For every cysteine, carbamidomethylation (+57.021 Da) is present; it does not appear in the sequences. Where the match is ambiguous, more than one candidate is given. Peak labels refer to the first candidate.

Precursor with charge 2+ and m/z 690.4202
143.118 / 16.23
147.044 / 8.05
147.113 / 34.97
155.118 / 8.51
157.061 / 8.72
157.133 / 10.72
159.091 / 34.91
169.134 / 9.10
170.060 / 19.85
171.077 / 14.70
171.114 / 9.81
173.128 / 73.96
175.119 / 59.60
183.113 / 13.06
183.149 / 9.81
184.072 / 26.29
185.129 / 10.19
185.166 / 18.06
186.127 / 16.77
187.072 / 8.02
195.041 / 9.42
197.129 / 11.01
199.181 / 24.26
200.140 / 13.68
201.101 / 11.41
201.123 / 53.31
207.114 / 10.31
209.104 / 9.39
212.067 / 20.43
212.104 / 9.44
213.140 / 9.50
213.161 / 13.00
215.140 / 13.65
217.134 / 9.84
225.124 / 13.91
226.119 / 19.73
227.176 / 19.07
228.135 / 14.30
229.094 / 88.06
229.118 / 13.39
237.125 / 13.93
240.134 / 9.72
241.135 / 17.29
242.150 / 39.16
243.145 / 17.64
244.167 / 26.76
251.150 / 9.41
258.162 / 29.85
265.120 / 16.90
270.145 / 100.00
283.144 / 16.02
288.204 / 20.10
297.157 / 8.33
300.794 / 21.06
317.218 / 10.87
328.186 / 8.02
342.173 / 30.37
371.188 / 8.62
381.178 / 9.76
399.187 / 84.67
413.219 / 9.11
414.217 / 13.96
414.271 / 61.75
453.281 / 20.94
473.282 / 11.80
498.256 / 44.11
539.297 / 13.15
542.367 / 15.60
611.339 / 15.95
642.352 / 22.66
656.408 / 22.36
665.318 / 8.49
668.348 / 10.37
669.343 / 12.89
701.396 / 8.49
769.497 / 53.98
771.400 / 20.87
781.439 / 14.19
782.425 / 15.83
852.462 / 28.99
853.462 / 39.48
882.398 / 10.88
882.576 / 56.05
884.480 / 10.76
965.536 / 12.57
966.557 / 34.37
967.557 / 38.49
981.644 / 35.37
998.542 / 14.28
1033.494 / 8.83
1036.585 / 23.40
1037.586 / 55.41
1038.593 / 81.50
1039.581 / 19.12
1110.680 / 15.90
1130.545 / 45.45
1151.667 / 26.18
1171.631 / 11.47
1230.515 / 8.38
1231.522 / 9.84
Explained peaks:
y1 +K	147.113
y3 +GL	317.218
y4 +P	414.271
y5 +K	542.367
y6 +N	656.408
y7 +L	769.497
y8 +I	882.576
y9 +V	981.644
y10 +E	1110.680
b1 +[+27.9949]-Q	157.061
b2 +L	270.145
b3 +E	399.187
b4 +V	498.256
b5 +I	611.339
b8 +LNK	966.557
b3-18	381.178
a2	242.150
a3	371.188
internal LNKP	453.281
b8 M+1	967.557
Likeliest peptide: [+27.9949]-QLEVILNKPGLK
Certainty: 0.90
Modified residues: formylation on the N-terminus | Chemical formula: C63H110N16O18 | Theoretical neutral mass: 1378.8184 Da | Intensity explained: 31% | Backbone bonds with an ion: 10 of 11 | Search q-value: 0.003 | Organism: Rattus norvegicus | Precursor neutral mass: 1378.826 Da

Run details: The sample under study is from Rattus norvegicus. Sample conditions: strain: Sprague-Dawley; material: liver; treatment: disulfiram; dose: 100 mg/kg body weight; medium: standard diet; time: 12 weeks. Cleavage enzyme: trypsin. Data were collected with HCD fragmentation on Q Exactive.